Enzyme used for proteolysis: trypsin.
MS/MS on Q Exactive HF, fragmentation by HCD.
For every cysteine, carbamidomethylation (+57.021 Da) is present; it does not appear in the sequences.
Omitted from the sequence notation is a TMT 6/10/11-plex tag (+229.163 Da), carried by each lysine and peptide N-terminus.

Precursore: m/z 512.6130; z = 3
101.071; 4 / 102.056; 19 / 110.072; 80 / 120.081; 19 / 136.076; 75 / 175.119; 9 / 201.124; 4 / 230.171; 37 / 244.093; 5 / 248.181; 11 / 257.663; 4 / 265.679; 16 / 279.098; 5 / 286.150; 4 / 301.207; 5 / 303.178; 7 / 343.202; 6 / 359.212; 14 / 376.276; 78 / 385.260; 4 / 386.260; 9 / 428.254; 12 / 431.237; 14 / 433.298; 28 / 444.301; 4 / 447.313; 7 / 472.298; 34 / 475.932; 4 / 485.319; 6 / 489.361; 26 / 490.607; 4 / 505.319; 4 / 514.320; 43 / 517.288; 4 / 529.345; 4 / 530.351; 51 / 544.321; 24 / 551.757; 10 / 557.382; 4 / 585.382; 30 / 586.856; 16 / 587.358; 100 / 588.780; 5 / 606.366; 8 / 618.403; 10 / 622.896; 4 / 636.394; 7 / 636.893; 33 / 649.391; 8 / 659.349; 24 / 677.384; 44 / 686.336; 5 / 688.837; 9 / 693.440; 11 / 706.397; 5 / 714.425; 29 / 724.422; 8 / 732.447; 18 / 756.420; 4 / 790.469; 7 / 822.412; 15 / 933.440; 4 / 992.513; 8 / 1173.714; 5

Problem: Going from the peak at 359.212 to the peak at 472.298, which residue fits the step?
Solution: The interval measures 113.086 and matches leucine or isoleucine (L/I), residue mass 113.084.

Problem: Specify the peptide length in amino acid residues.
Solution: It contains 10 residues.

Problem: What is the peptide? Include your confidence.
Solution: ELLEYDLQQR (99%)

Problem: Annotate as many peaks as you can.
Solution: y1 175.119 | y2 303.178 | y3 431.237 | y4 544.321 | y5 659.349 | y6 822.412 | b1 359.212 | b2 472.298 | b3 585.382 | b4 714.425 | b6 992.513 | y2-17 286.150 | y7-18 933.440 | a2 444.301 | a3 557.382 | Q immonium 101.071 | E immonium 102.056 | Y immonium 136.076 | cleaved tag 230.171

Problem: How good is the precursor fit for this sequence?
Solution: From the calculated m/z, 512.6137, an error of -1.5 ppm follows.

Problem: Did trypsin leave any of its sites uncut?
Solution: There are none.

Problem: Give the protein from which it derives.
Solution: E3 ubiquitin-protein ligase UBR4 (Ubr4, Q2TL32), residues 3838 to 3847.

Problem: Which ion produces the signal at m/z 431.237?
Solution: m/z 431.237 is assigned as y3, that is, the last 3 residues (QQR), charge 1+.